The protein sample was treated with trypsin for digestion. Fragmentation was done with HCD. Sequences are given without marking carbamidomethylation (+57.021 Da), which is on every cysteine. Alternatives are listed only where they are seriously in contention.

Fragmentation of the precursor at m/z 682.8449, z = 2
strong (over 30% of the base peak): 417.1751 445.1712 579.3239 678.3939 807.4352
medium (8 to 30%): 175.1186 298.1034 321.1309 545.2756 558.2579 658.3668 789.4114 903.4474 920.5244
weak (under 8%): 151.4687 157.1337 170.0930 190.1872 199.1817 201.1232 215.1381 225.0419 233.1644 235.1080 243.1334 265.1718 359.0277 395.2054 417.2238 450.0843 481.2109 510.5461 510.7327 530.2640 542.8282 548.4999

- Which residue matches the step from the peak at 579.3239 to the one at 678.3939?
  gap=99.0700; residue=valine (V); residue mass=99.0684

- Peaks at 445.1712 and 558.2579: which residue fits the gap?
  The gap amounts to 113.0867; the matching residue is leucine or isoleucine (L/I) at residue mass 113.0841.

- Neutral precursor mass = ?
  (m/z − 1.00728) × 2 = 1363.675 Da.

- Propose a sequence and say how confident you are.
  #1 (-17.03)-QADFIEVGYALR	high, 99%

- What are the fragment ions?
  y1+ +R 175.1186
y5+ 579.3239
y6+ +V 678.3939
y7+ +E 807.4352
y8+ +I 920.5244
b3+ +(-17.03)-QAD 298.1034
b4+ +F 445.1712
b5+ +I 558.2579
a4+ 417.1751
a5+ 530.2640
internal IE-CO 215.1381
internal YA 235.1080
internal IE 243.1334

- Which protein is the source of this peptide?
  Type II secretion system protein J (B9G79_10925, A0A1Z3N997, Bdellovibrio bacteriovorus), residues 152 to 163.

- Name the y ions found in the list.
  y1, y5, y6, y7 and y8.